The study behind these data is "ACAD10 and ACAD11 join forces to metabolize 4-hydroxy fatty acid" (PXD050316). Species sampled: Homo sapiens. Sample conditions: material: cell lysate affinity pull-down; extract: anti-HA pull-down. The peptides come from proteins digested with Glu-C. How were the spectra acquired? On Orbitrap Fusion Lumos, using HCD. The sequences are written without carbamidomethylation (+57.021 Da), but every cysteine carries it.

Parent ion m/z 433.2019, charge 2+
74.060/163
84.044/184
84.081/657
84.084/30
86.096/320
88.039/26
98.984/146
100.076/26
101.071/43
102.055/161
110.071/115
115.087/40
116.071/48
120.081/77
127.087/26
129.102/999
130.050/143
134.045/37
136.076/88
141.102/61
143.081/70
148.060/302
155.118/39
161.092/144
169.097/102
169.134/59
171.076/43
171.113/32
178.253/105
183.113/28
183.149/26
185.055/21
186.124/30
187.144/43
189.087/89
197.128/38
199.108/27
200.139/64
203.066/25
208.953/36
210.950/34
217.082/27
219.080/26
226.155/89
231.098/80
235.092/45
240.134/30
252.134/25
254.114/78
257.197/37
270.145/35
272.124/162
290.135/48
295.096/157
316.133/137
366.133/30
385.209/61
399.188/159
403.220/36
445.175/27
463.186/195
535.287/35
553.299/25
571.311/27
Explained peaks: {"148.060": "y1 +E", "295.096": "y2 +M[Oxidation]", "366.133": "y3 +A", "463.186": "y4 +P", "189.087": "b2 +TS", "290.135": "b3 +T", "403.220": "b4 +I", "571.311": "b6 +PA", "130.050": "y1-H2O", "231.098": "y2-CH4SO", "399.188": "y4-CH4SO", "445.175": "y4-H2O", "171.076": "b2-H2O", "272.124": "b3-H2O", "385.209": "b4-H2O", "553.299": "b6-H2O", "74.060": "a1", "161.092": "a2", "316.133": "int PAM[Oxidation]", "84.044": "imm(E-H2O)", "86.096": "imm(L/I)", "102.055": "imm(E)"}
Putative peptide: TSTIPAM[Oxidation]E
Certainty: 99%
Calculated mass: 864.3899 Da; Precursor mass error: -0.7 ppm; From protein: Acyl-CoA dehydrogenase family member 10 (ACAD10, Q6JQN1); Neutral mass: 864.389 Da; Residues whose order the peaks leave open: T1-S2